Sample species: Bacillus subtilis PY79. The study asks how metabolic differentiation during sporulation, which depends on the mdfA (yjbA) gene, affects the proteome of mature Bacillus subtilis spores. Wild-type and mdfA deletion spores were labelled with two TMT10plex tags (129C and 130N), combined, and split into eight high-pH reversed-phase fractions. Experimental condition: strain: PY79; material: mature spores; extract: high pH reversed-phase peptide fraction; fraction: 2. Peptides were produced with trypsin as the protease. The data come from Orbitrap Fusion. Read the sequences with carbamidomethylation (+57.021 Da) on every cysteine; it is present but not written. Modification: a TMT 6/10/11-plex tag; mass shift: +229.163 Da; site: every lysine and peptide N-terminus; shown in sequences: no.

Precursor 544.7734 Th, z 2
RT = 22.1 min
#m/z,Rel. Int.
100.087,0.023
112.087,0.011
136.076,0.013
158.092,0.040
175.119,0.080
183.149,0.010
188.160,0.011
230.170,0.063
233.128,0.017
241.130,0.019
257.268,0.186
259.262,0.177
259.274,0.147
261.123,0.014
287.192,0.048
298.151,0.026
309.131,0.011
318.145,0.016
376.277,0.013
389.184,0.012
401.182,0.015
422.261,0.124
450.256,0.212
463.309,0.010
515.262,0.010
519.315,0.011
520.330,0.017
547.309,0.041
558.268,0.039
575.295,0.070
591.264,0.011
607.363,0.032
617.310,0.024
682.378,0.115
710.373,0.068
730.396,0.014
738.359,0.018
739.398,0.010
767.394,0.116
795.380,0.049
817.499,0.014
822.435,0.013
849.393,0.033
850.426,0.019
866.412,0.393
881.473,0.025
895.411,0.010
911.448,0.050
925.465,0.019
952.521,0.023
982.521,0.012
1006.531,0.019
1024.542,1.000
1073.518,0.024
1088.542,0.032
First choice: GYPYGM(ox)R [99%]
Modified residues: oxidation on M6
Calculated monoisotopic mass: 1087.5324 Da
Precursor mass error: -0.1 ppm
Matched intensity: 30%
Backbone bonds with an ion: 6 of 6
Protein: AB hydrolase superfamily protein YisY (yisY, O06734)
Observed mass: 1087.532 Da
Cleavage: one end was not made by the enzyme
What each peak is: 175.119 is y_1 +R | 287.192 is b_1 +G | 450.256 is b_2 +Y | 547.309 is b_3 +P | 710.373 is b_4 +Y | 767.394 is b_5 +G | 158.092 is y_1-17 | 575.295 is y_5-64 | 738.359 is y_6-64 | 850.426 is b_6-64 | 422.261 is a_2 | 519.315 is a_3 | 682.378 is a_4 | 739.398 is a_5 | 1088.542 is precursor | 318.145 is internal PYG | 112.087 is imm R-17 | 136.076 is imm Y | 230.170 is whole tag